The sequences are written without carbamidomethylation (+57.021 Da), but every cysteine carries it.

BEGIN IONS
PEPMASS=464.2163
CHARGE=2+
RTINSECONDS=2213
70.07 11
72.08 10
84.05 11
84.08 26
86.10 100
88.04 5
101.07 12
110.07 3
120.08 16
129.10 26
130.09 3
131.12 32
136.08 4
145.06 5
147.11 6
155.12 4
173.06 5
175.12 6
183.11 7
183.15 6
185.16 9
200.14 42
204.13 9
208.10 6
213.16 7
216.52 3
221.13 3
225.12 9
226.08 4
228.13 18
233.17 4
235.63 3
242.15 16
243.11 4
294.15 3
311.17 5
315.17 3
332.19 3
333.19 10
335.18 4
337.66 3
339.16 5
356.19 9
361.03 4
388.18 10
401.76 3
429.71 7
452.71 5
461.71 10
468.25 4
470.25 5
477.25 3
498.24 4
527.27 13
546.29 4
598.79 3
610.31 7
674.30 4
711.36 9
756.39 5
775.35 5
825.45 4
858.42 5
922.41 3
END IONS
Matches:
- DGGSLYMGK [confident, 99%]
Modified residues: none; Chemical formula: C39H62N10O14S; Share of listed intensity explained: 33%; Backbone bonds with an ion: 5 of 8; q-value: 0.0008; Protein: phosphopyruvate hydratase (Esi_0349_0004, D7FYQ9); Taxon: Ectocarpus siliculosus
Fragment ions: 147.11 [y1+] | 204.13 [y2+] | 335.18 [y3+] | 498.24 [y4+] | 173.06 [b2+] | 129.10 [y1-H2O+] | 130.09 [y1-NH3+] | 88.04 [a1+] | 145.06 [a2+] | 315.17 [GGSL internal] | 84.08 [imm. K-NH3] | 86.10 [imm. L/I] | 136.08 [imm. Y]
Probable second peptide in the scan: LQNIFTM[+15.9949]GHGTR (3+), giving 175.12 [y1+] | 242.15 [b2+] | 333.19 [y3+] | 470.25 [y4+] | 527.27 [y5+] | 674.30 [y6+] | 775.35 [y7+]

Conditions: Taxonomy: Ectocarpus siliculosus. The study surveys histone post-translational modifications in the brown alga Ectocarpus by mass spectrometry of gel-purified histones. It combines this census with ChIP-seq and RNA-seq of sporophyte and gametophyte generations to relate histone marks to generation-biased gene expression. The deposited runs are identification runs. Conditions of this sample: strain: Ec32; material: histones from isolated nuclei; extract: acid-extracted histones, SDS-PAGE gel band, protease digest. Proteins were cut into peptides with trypsin. Mass spectrometer Q Exactive HF-X, fragmentation HCD.